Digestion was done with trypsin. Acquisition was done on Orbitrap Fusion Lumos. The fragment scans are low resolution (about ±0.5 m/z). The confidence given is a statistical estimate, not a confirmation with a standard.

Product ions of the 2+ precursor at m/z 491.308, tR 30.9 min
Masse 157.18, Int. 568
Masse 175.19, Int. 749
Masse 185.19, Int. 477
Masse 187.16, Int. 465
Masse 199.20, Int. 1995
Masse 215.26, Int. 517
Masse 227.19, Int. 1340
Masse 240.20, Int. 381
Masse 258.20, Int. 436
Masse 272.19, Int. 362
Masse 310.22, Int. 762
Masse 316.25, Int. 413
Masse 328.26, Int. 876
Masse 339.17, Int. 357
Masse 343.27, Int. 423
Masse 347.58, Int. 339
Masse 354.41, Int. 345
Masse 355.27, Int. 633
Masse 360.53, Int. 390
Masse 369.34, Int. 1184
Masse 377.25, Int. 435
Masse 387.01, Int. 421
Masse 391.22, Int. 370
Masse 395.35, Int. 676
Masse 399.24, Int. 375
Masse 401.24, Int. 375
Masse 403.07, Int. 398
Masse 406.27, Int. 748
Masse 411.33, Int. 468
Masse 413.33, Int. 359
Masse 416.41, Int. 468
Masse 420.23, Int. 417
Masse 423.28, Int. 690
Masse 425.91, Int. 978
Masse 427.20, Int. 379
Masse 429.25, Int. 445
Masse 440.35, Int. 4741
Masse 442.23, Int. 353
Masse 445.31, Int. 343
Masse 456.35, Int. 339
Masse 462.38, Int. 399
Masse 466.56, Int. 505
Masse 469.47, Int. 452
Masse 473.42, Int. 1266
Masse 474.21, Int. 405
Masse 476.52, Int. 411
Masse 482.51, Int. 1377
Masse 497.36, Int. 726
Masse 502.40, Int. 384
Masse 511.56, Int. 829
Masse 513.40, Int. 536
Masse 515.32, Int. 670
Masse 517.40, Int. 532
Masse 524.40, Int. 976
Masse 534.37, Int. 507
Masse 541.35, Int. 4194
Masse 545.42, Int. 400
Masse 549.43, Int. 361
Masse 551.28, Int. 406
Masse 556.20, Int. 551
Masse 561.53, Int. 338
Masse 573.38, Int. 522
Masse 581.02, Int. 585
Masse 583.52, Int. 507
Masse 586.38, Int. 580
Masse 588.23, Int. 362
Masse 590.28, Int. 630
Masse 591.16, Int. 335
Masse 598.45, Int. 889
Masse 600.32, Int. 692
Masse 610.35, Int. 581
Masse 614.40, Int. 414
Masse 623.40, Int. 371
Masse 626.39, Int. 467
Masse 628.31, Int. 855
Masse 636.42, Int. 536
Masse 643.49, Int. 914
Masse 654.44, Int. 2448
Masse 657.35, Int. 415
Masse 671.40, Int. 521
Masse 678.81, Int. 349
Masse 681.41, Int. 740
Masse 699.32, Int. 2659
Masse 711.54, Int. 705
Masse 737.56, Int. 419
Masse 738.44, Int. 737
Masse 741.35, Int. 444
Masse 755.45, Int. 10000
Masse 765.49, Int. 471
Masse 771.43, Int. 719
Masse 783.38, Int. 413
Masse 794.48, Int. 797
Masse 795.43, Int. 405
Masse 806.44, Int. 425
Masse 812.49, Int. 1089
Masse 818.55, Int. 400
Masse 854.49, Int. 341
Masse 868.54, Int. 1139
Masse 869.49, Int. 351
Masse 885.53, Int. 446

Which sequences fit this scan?
* LLTLTPAPR [secure, 99%]

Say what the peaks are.
y1-H2O 157.18, y1 175.19, a2 199.20, b2 227.19, y2 272.19, b3-H2O 310.22, b3 328.26, y3 343.27, y7-H2O++ 369.34, y8-H2O++ 425.91, y4 440.35, prec-H2O++ 482.51, b5-H2O 524.40, y5 541.35, y6-H2O 636.42, y6 654.44, y7-NH3 738.44, y7 755.45, y8 868.54, y8 13C 869.49